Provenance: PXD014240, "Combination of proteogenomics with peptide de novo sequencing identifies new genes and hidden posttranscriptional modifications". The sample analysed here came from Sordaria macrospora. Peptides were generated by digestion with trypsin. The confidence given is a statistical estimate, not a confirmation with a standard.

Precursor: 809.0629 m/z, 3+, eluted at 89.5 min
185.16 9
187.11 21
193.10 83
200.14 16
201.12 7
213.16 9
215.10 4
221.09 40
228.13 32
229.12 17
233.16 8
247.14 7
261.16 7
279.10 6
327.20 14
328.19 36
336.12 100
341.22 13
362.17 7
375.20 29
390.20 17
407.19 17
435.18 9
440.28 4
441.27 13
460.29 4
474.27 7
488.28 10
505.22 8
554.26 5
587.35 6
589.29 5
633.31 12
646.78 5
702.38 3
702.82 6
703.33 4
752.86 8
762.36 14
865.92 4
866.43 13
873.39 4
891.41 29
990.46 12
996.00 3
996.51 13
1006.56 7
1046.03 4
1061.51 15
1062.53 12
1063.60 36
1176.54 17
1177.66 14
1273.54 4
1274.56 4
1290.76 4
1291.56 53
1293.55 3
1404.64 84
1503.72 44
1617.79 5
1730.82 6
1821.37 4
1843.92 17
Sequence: GYDVFLNIVLDDAVEEKDGGEK (near certain)
Formula: C107H165N25O39 | Monoisotopic mass: 2424.1697 Da | Explained intensity: 85% | Bond coverage: 16 of 21 | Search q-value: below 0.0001 | Protein's organism: Sordaria macrospora | Neutral mass: 2424.167 Da
Fragment assignments:
y4: 390.20
y5: 505.22
y6: 633.31
y7: 762.36
y8: 891.41
y9: 990.46
y10: 1061.51
y11: 1176.54
y12: 1291.56
y13: 1404.64
y13^2+: 702.82
y14: 1503.72
y16: 1730.82
y16^2+: 865.92
y17: 1843.92
y18^2+: 996.00
b2: 221.09
b3: 336.12
b4: 435.18
y8-H2O: 873.39
y12-H2O: 1273.54
y12-NH3: 1274.56
a2: 193.10
a4: 407.19
IV-CO internal: 185.16
DV-CO internal: 187.11
LN-CO internal: 200.14
LD-CO internal: 201.12
IV internal: 213.16
DV internal: 215.10
LN internal: 228.13
LD internal: 229.12
FL-CO internal: 233.16
VF internal: 247.14
FL internal: 261.16
YD internal: 279.10
NIV internal: 327.20
VLD internal: 328.19
LNI internal: 341.22
DVF internal: 362.17
FLN internal: 375.20
LNIV internal: 440.28
IVLD internal: 441.27
VFLN internal: 474.27
FLNI internal: 488.28